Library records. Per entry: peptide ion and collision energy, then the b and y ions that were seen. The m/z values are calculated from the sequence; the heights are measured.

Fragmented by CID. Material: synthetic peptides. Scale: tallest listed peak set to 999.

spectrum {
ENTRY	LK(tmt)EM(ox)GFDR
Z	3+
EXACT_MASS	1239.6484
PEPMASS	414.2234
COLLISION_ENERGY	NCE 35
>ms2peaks
175.119	172 "y1"
236.178	103 "b2(2+)"
290.146	276 "y2"
300.700	172 "b3(2+)"
321.139	327 "y5(2+)"
374.217	620 "b4(2+)"
385.661	396 "y6(2+)"
402.728	276 "b5(2+)"
437.214	155 "y3"
471.349	999 "b2"
476.262	52 "b6(2+)"
494.236	999 "y4"
533.776	241 "b7(2+)"
564.289	379 "y7(2+)"
600.392	241 "b3"
641.271	155 "y5"
770.314	86 "y6"
}

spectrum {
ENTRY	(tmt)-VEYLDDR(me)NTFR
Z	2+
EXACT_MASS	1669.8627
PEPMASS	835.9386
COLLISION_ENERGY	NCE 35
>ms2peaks
322.187	20 "y2"
329.239	90 "b1"
354.201	10 "y5(2+)"
411.714	10 "y6(2+)"
423.235	30 "y3"
458.281	220 "b2"
537.278	60 "y4"
607.302	160 "y9(2+)"
621.345	100 "b3"
671.823	20 "y10(2+)"
675.349	20 "b9(2+)"
707.395	679 "y5"
734.429	110 "b4"
748.883	180 "b10(2+)"
822.422	310 "y6"
849.456	999 "b5"
937.449	20 "y7"
964.482	929 "b6"
1134.599	30 "b7"
1213.596	40 "y9"
1248.642	30 "b8"
1349.690	20 "b9"
1496.758	80 "b10"
}

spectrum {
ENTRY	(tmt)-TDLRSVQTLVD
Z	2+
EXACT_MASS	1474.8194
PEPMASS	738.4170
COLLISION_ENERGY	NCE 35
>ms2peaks
331.218	20 "b1"
401.735	10 "b5(2+)"
446.245	310 "b2"
447.245	80 "y4"
451.269	10 "b6(2+)"
515.798	50 "y9(2+)"
559.329	20 "b3"
565.822	180 "b8(2+)"
573.312	10 "y10(2+)"
622.364	649 "b9(2+)"
671.898	999 "b10(2+)"
674.372	40 "y6"
715.430	40 "b4"
802.462	10 "b5"
901.530	20 "b6"
917.505	10 "y8"
1029.589	30 "b7"
1030.589	260 "y9"
1130.637	10 "b8"
1145.616	20 "y10"
1243.721	20 "b9"
}

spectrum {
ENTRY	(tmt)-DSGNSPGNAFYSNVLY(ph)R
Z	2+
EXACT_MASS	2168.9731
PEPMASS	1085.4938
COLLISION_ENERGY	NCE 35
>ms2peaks
345.197	420 "b1"
418.149	130 "y2"
432.229	100 "b2"
489.251	190 "b3"
531.233	190 "y3"
571.258	20 "y8(2+)"
603.294	579 "b4"
606.776	20 "y9(2+)"
630.301	150 "y4"
690.326	699 "b5"
692.308	50 "y11(2+)"
740.835	100 "y12(2+)"
744.344	160 "y5"
784.351	120 "y13(2+)"
787.378	300 "b6"
831.376	599 "y6"
841.372	40 "y14(2+)"
844.400	220 "b7"
869.883	100 "y15(2+)"
913.399	100 "y16(2+)"
958.443	549 "b8"
994.439	519 "y7"
1029.480	579 "b9"
1141.508	480 "y8"
1176.548	500 "b10"
1212.545	340 "y9"
1326.588	200 "y10"
1339.612	470 "b11"
1383.609	529 "y11"
1426.644	140 "b12"
1480.662	999 "y12"
1540.687	180 "b13"
1567.694	270 "y13"
1639.755	230 "b14"
1681.737	80 "y14"
1738.758	90 "y15"
1752.839	170 "b15"
1825.791	380 "y16"
1995.869	120 "b16"
}